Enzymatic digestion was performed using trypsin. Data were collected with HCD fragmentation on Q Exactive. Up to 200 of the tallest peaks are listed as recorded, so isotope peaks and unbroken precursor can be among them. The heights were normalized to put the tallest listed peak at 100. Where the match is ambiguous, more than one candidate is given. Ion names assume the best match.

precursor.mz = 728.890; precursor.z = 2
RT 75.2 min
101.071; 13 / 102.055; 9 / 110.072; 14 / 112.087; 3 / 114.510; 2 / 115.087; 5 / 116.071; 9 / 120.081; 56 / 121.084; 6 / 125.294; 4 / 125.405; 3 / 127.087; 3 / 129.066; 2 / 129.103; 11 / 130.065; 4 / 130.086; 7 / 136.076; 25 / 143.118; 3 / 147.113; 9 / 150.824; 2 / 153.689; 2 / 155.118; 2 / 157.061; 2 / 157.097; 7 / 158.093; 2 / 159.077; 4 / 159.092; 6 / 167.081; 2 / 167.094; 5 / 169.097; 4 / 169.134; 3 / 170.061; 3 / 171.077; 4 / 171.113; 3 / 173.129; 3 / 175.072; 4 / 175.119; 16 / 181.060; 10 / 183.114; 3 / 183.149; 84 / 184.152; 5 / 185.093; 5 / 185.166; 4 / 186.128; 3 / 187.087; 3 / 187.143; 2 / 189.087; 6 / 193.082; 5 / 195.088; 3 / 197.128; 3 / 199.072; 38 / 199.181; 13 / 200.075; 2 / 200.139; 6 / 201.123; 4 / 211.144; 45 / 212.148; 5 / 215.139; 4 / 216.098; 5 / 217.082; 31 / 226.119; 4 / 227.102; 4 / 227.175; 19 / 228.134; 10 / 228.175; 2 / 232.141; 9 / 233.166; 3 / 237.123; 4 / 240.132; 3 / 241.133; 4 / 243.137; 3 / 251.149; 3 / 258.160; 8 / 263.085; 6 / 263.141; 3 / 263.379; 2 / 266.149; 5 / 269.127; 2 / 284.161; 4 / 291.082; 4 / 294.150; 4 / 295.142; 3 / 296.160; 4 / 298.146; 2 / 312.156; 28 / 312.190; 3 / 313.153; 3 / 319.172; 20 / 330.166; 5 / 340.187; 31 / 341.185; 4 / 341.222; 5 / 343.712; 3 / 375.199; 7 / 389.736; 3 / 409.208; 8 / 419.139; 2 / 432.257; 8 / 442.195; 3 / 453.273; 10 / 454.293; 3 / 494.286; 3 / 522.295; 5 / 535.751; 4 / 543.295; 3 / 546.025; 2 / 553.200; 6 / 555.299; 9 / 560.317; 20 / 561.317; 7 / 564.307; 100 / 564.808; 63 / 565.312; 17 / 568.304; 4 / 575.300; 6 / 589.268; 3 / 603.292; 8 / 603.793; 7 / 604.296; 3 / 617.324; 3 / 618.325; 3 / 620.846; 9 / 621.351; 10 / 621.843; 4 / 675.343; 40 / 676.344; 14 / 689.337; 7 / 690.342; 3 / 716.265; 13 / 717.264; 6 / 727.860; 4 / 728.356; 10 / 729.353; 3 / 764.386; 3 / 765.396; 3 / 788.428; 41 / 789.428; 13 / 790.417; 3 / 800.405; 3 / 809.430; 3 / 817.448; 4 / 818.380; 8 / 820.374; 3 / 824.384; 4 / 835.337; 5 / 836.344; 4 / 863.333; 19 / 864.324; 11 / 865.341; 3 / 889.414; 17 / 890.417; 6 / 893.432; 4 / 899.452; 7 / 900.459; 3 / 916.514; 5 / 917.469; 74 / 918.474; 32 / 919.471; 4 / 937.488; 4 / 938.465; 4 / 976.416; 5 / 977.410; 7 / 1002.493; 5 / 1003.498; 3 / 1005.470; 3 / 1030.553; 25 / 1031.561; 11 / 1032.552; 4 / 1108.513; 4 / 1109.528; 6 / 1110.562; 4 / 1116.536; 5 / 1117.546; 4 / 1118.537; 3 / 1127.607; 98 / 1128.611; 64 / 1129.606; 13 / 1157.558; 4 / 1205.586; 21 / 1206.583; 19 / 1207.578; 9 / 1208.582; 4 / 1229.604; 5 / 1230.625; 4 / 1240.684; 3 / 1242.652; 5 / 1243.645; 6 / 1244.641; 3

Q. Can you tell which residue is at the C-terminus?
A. It is arginine (R).

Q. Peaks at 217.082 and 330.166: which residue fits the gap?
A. They sit 113.084 apart, and that matches leucine or isoleucine (L/I) (residue mass 113.084).

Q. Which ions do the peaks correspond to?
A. y1 +R (175.12) | y2 +G (232.14) | y3 +S (319.17) | y4 +L (432.26) | y5 +Q (560.32) | y6 +D (675.34) | y7 +L (788.43) | y8 +E (917.47) | y9 +I (1030.55) | y10 +P (1127.61) | y10++ (564.31) | y11 +L (1240.68) | y11++ (620.85) | b2 +ES (217.08) | b3 +L (330.17) | y1-NH3 (158.09) | y8-H2O (899.45) | y10-H2O++ (555.30) | b2-H2O (199.07) | b3-H2O (312.16) | b4-H2O (409.21) | b5-H2O (522.30) | a1 (102.06) | a2 (189.09) | internal SL-CO (173.13) | internal SL-H2O (183.11) | internal LP-CO (183.15) | internal SL (201.12) | internal LP (211.14) | internal PIE (340.19) | internal LPIE (453.27) | imm(Q) (101.07) | imm(R-NH3) (112.09) | internal LP-CO 13C (184.15) | b2-H2O 13C (200.08) | internal LP 13C (212.15) | y5 13C (561.32) | y10++ 13C (564.81) | y10++ 13C2 (565.31) | y11++ 13C (621.35) | y6 13C (676.34) | y7 13C (789.43) | y8-H2O 13C (900.46) | y8 13C (918.47) | y8 13C2 (919.47) | y9 13C (1031.56) | y10 13C (1128.61) | y10 13C2 (1129.61)

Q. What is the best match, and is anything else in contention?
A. ESLPIELDQLSGR
Confidence: almost certain, 99%
Alternatives: none

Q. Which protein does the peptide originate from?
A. Oxidation resistance protein 1 (Oxr1, Q4KMM3), residues 284 to 296.